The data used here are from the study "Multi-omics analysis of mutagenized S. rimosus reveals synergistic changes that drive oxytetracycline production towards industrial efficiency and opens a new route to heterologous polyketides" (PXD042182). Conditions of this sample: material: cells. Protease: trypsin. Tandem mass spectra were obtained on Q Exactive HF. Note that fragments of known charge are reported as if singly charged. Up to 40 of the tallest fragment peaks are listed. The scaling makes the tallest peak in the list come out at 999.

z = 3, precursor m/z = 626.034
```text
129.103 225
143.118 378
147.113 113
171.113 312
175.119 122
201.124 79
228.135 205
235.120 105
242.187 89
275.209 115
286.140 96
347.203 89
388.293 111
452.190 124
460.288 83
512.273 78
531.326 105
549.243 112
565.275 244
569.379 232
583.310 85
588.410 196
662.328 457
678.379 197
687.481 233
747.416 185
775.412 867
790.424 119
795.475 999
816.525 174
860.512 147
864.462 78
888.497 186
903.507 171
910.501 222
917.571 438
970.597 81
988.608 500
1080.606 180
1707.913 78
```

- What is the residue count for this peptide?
  It has 18 residues.

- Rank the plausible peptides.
  #1 LPHAAGDLIATEVTVLKK: 99%

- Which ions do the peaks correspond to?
  y1-H2O+ 129.103
y1+ 147.113
internal VT 201.124
internal PH 235.120
internal LK 242.187
y2+ 275.209
internal GDL 286.140
y3+ 388.293
internal PHAAGD 549.243
y5+ 588.410
b7+ 662.328
y6+ 687.481
a8+ 747.416
b8+ 775.412
y7+ 816.525
b9+ 888.497
y8+ 917.571
y9-H2O+ 970.597
y9+ 988.608